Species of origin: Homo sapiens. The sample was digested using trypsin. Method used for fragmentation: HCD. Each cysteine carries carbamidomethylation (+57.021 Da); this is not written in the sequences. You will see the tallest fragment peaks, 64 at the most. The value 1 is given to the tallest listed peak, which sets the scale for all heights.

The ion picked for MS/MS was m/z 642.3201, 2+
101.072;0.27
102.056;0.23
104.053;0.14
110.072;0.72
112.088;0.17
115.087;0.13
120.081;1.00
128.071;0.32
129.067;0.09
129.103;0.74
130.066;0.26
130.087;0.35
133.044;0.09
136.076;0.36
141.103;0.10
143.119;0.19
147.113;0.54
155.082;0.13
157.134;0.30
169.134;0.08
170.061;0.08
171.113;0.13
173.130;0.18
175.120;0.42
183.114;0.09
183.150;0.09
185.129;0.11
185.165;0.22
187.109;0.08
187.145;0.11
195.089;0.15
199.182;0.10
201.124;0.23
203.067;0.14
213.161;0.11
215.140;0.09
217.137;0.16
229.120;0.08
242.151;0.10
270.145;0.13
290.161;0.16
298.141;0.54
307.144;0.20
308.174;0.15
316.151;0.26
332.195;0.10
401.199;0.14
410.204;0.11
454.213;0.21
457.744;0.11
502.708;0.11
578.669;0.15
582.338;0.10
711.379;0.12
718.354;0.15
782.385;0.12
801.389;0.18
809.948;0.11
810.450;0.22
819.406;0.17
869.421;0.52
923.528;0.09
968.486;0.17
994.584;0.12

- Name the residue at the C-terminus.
  Lysine [K].

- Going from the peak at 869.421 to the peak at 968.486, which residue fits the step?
  Between the peaks lies a gap of 99.065, matching valine (V), for which the residue mass is 99.068.

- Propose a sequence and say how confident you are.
  - DSLVSSLQFCK | 99%

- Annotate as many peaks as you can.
  Q immonium = 101.072 | F immonium = 120.081 | y1-18 = 129.103 | y1-17 = 130.087 | C(cam) immonium = 133.044 | y1 = 147.113 | b2 = 203.067 | b3-18 = 298.141 | y2 = 307.144 | b3 = 316.151 | y3 = 454.213 | y6 = 782.385 | y7 = 869.421 | y8 = 968.486
Apparently also in the isolation window: HGLPPSETIAIVEHINAK [z=3] - b2 = 195.089 | b3 = 308.174 | y3 = 332.195 | y5 = 582.338 | y6 = 711.379 | b7 = 718.354 | y7 = 810.450 | b8 = 819.406 | y8 = 923.528